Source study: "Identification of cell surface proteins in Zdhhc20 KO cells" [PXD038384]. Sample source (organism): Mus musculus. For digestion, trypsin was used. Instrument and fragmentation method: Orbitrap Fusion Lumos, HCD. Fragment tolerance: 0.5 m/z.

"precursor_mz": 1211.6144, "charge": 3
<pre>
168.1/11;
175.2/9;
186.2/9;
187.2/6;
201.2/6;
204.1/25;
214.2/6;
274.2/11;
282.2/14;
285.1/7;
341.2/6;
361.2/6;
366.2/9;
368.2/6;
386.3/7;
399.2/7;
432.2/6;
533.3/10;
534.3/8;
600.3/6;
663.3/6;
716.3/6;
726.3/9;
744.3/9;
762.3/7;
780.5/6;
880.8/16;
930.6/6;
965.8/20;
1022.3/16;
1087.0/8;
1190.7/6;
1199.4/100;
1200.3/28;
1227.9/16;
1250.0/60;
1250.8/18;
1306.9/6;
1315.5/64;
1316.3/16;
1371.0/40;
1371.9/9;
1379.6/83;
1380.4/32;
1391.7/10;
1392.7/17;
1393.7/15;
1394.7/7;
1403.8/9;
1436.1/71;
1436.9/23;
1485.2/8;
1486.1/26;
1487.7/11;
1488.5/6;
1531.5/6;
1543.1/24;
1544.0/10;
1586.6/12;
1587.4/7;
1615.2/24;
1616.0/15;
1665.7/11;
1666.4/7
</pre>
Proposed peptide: GSSATGSDVIQMTPQEIAVSLRPGEQTTFQLQ(+0.98)VR, 35%; or GSSATGSDVIQMTPQEIAVSLRPGEQ(+0.98)TTFQLQVR, 25%; or GSSATGSDVIQMTPQEIAVSLRPGEQTTFQ(+0.98)LQVR, 20%; or something else, 20%
The doubt is over which residue is modified.
Source protein: Integrin beta-5 (Itgb5, O70309) | Protein's organism: Mus musculus | Observed mass: 3631.821 Da
Assignments, taking the likeliest candidate:
1199.4,y21^2
1379.6,y24^2
1436.1,y25^2
1315.5,y23^2 or b14-NH3
1250.0,y22^2
1371.0,b27^2 or y24-H2O^2
1486.1,y26^2
204.1,a3
1615.2,y29^2
965.8,y17^2
1022.3,y18^2
1586.6,y28^2
1665.7,y30^2
274.2,y2
175.2,y1
744.3,b9-H2O
1087.0,y19^2
762.3,b9
285.1,b4-H2O
930.6,y16^2
663.3,b8
1306.9,y23-H2O^2
1190.7,y21-H2O^2
214.2,b3-H2O